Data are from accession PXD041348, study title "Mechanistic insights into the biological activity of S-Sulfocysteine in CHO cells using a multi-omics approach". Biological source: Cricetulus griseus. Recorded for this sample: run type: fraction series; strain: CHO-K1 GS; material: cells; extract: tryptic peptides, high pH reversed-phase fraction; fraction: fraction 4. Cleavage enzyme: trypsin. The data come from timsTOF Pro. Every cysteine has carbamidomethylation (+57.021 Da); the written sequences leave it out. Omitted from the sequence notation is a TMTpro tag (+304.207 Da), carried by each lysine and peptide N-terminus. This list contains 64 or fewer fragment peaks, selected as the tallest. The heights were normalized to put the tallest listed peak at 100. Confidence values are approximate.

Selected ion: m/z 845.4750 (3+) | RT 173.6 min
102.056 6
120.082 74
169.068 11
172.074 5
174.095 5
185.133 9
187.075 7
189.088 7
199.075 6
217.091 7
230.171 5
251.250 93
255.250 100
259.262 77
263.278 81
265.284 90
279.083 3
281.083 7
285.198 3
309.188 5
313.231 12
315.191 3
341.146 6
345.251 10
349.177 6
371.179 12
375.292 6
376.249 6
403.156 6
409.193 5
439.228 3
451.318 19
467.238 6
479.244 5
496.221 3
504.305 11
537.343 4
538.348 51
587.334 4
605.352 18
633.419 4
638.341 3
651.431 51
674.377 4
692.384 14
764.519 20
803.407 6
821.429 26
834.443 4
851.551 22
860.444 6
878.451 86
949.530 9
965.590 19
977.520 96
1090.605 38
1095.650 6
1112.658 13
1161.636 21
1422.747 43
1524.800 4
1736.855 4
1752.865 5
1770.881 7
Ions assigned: 102.056 (immonium E), 120.082 (immonium F), 189.088 (internal-TS), 376.249 (b1), 451.318 (y1), 504.305 (b3), 538.348 (y2), 605.352 (b4), 633.419 (y3-H2O), 651.431 (y3), 674.377 (b5-H2O), 692.384 (b5), 764.519 (y4), 803.407 (b6-H2O), 821.429 (b6), 851.551 (y5), 860.444 (b7-H2O), 878.451 (b7), 965.590 (y6), 977.520 (b8), 1090.605 (b9), 1112.658 (y7), 1161.636 (b10), 1422.747 (b12), 1752.865 (b15-H2O), 1770.881 (b15)
Possible identities: {"AGATSEGVLANFFNSLLSK": "very strong, 99%"}
Molecular formula: C102[13C]14H186N24[15N]4O34 | Matched intensity: 51% | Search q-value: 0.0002 | Neutral mass: 2533.403 Da